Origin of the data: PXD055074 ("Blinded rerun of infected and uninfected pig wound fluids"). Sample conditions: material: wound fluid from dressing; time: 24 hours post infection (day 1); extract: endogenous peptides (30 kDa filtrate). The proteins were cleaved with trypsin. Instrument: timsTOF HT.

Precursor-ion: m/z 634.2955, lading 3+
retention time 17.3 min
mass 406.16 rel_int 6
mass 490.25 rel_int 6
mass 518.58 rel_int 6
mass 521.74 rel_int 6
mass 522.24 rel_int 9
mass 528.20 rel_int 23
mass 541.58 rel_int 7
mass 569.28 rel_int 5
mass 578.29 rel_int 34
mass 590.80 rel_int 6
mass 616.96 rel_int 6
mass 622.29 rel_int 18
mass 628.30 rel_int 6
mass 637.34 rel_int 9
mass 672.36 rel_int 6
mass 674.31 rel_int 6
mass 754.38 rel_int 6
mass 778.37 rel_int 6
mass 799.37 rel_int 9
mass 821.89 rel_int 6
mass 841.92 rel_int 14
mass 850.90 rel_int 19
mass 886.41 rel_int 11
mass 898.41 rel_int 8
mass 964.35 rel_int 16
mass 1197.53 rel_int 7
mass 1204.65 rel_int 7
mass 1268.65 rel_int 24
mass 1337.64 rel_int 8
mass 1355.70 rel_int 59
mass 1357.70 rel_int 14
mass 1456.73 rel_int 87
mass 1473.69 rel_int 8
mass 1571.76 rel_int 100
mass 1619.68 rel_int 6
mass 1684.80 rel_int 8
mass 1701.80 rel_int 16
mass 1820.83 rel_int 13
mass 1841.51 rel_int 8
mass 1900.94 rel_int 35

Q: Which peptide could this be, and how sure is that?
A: EAEDTSLLDKM(+15.99)QDYVK, probability 0.99

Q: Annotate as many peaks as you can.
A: y6 at 799.37; y8^2 at 521.74; y9^2 at 578.29; y10 at 1268.65; y11 at 1355.70; y12 at 1456.73; y13 at 1571.76; y14^2 at 850.90; y15^2 at 886.41; y9-H2O^2 at 569.28; y10-CH4SO at 1204.65; b5-H2O at 528.20; parent-H2O^3 at 628.30

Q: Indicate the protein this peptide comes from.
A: Apolipoprotein C-III (APOC3, P27917), residues 22 to 37 (shared; other genes: 2).

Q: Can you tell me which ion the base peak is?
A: m/z 1571.76 = y13; the last 13 residues (DTSLLDKMQDYVK), charge 1+.